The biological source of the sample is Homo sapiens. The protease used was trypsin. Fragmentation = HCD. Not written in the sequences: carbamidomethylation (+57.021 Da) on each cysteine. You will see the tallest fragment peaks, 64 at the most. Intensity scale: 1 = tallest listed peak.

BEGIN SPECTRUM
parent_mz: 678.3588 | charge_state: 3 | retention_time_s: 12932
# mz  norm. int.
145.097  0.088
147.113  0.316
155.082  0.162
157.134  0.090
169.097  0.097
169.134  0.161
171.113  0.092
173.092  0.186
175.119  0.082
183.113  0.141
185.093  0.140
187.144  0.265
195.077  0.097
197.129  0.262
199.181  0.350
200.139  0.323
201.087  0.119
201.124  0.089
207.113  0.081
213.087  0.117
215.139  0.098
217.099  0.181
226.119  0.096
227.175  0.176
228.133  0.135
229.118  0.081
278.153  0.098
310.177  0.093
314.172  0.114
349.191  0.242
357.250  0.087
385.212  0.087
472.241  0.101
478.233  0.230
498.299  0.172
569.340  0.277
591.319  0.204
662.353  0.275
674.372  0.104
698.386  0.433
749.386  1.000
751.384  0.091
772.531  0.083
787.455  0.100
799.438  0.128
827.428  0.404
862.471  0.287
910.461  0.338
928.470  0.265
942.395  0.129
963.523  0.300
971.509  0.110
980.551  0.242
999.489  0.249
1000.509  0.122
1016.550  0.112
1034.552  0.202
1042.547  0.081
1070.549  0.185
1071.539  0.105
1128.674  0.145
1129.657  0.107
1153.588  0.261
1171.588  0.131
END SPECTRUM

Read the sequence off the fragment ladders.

The precursor ion at m/z 678.3588 carries charge 3+, so its neutral mass is 2032.055 Da.

y series (read from the C-terminus; start 19.018, water plus a proton):
y1 147.113: +128.095 = K
y2 278.153: +131.040 = M
y3 349.191: +71.038 = A
y4 478.233: +129.042 = E
y5 591.319: +113.086 = L/I
y6 662.353: +71.034 = A
y7 749.386: +87.033 = S
y8 862.471: +113.085 = L/I
y9 963.523: +101.052 = T
y10 1034.552: +71.029 = A
Beyond the last y ion, up to the whole peptide (MH+): 998.51 = a stretch that the mass alone does not identify

b ions: N-terminus first, starting mass one proton (1.007):
b(n) 498.299: +497.292 = a stretch that the mass alone does not identify
b(n) 569.340: +71.041 = A
b(n) 698.386: +129.046 = E
b(n) 827.428: +129.042 = E
b(n) 928.470: +101.042 = T
b(n) 1070.549: +142.079 = tentatively A + A
b(n) 1171.588: +101.039 = T

Given the precursor mass, the b ion at 928.470 and the y ion at 1034.552 break bonds that are 71.05 apart: A

Together the steps give [497.292 Da]AEETAATLSALEAMK, with each open stretch written as its mass. L stands for leucine or isoleucine, which have the same mass.

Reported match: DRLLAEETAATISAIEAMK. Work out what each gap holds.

497.292 Da is DRLL, whose residues add up to 497.296.
Its calculated mass is 2032.051 Da, and the precursor gives 2032.055.

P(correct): 0.99
Marked peaks: {"int. TA-CO": 145.097, "y1": 147.113, "int. TA-H2O": 155.082, "int. TA": 173.092, "int. IS-H2O": 183.113, "int. TI-CO": 187.144, "int. TI-H2O": 197.129, "int. LL-CO": 199.181, "int. AE": 201.087, "int. IS": 201.124, "int. TI": 215.139, "int. LL": 227.175, "y2": 278.153, "int. LAE": 314.172, "y3": 349.191, "y4": 478.233, "b4": 498.299, "b5": 569.340, "y5": 591.319, "y6": 662.353, "b6": 698.386, "y7": 749.386, "b7": 827.428, "y8": 862.471, "b8-H2O": 910.461, "b8": 928.470, "y9": 963.523, "y10-H2O": 1016.550, "y10": 1034.552, "a10": 1042.547, "b10": 1070.549, "b11-H2O": 1153.588, "b11": 1171.588}